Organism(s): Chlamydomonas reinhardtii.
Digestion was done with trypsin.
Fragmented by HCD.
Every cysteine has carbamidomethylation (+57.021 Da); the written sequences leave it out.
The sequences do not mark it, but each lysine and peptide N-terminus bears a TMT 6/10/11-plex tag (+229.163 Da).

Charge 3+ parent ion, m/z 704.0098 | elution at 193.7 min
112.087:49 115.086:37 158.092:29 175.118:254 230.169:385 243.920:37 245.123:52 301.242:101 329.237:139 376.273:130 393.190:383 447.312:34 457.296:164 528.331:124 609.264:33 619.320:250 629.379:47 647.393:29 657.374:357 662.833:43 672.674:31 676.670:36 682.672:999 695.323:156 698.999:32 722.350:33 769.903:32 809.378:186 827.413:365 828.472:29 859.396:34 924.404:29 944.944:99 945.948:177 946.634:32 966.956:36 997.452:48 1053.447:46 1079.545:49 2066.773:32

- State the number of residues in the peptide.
  16 residues long.

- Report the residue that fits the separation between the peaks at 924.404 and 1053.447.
  Spacing 129.043 -> glutamate (E), residue mass 129.043.

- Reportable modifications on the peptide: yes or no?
  Yes, it is modified: oxidation on M6.

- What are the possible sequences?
  1. VQAEPM[Oxidation]REDSITDMSR - 99%

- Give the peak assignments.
  prec-CH4SO^3 at 682.672 | tag ion at 230.169 | y3 at 393.190 | b4 at 657.374 | y1 at 175.118 | y7 at 809.378 | b2 at 457.296 | b1 at 329.237 | b3 at 528.331 | a1 at 301.242 | y2-NH3 at 245.123 | imm(R-NH3) at 112.087 | a4 at 629.379 | y9 at 1053.447 | y5 at 609.264 | y6 at 722.350 | y8 at 924.404 | y1-NH3 at 158.092